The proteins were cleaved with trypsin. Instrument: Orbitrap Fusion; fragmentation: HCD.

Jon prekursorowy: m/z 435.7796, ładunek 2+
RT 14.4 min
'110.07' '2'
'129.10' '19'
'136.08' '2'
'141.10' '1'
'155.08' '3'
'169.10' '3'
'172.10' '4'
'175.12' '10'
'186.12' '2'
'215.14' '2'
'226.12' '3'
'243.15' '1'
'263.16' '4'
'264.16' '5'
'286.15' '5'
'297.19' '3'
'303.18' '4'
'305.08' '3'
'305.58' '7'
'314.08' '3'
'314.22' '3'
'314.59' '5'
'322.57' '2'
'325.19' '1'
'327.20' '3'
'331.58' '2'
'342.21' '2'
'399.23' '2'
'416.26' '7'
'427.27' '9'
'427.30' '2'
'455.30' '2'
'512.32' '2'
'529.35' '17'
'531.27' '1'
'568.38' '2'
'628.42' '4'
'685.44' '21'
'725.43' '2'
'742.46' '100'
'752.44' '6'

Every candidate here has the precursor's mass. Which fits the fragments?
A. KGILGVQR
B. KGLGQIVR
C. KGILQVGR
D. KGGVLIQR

KGGVLIQR, candidate D. b and y ion matches: 6 for A, 4 for B, 4 for C and 12 for D.

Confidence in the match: 99%
Assigned peaks:
| m/z | ion |
|---|---|
| 169.10 | b2-NH3 |
| 175.12 | y1 |
| 186.12 | b2 |
| 226.12 | b3-NH3 |
| 243.15 | b3 |
| 286.15 | y2-NH3 |
| 303.18 | y2 |
| 314.22 | a4 |
| 325.19 | b4-NH3 |
| 327.20 | int. GGVL |
| 342.21 | b4 |
| 399.23 | y3-NH3 |
| 416.26 | y3 |
| 427.27 | precursor-NH3++ |
| 427.30 | a5 |
| 455.30 | b5 |
| 512.32 | y4-NH3 |
| 529.35 | y4 |
| 568.38 | b6 |
| 628.42 | y5 |
| 685.44 | y6 |
| 725.43 | y7-NH3 |
| 742.46 | y7 |